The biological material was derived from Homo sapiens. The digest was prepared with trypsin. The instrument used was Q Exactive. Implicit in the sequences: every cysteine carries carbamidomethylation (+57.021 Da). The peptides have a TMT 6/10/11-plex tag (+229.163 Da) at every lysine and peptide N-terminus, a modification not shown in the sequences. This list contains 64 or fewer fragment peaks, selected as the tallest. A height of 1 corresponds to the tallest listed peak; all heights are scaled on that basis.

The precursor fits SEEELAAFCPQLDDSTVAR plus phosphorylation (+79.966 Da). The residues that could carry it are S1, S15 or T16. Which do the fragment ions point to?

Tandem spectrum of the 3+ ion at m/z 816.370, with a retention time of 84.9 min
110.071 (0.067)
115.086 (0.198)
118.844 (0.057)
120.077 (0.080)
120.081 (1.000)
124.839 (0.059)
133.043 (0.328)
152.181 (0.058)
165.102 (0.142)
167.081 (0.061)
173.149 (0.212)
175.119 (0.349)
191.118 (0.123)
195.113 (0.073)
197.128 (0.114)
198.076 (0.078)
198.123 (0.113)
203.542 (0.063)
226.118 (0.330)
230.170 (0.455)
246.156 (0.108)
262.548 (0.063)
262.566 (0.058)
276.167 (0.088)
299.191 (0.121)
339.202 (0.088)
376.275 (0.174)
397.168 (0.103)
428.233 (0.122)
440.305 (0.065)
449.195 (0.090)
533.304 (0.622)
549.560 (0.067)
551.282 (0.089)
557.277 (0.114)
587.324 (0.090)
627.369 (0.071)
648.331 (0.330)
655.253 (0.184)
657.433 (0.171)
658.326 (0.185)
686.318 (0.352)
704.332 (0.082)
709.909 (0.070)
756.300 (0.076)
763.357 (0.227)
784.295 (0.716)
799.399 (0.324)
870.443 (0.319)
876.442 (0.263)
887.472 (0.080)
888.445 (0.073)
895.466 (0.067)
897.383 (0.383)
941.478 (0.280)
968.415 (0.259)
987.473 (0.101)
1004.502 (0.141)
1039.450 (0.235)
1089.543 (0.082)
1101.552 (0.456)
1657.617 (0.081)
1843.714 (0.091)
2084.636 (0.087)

The modified residue is S1: S[+79.9663]EEELAAFCPQLDDSTVAR. y5 at 533.304, b4 at 784.295 and y10 at 1101.552: consistent with S1, not with S15. ion(s): y5 at 533.304, b4 at 784.295 and y10 at 1101.552 | fits: S1 | does not fit: T16.

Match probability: 99%
Identified fragments: 120.081 [F immonium] | 133.043 [C(cam) immonium] | 175.119 [y1] | 198.123 [int. PQ-28] | 226.118 [int. PQ] | 230.170 [intact tag] | 246.156 [y2] | 339.202 [int. PQL] | 397.168 [b1] | 428.233 [b2-98] | 533.304 [y5] | 551.282 [y10(2+)] | 557.277 [b3-98] | 648.331 [y6] | 655.253 [b3] | 686.318 [b4-98] | 756.300 [a4] | 763.357 [y7] | 784.295 [b4] | 799.399 [b5-98] | 870.443 [b6-98] | 876.442 [y8] | 897.383 [b5] | 941.478 [b7-98] | 968.415 [b6] | 987.473 [y9-17] | 1004.502 [y9] | 1039.450 [b7] | 1101.552 [y10]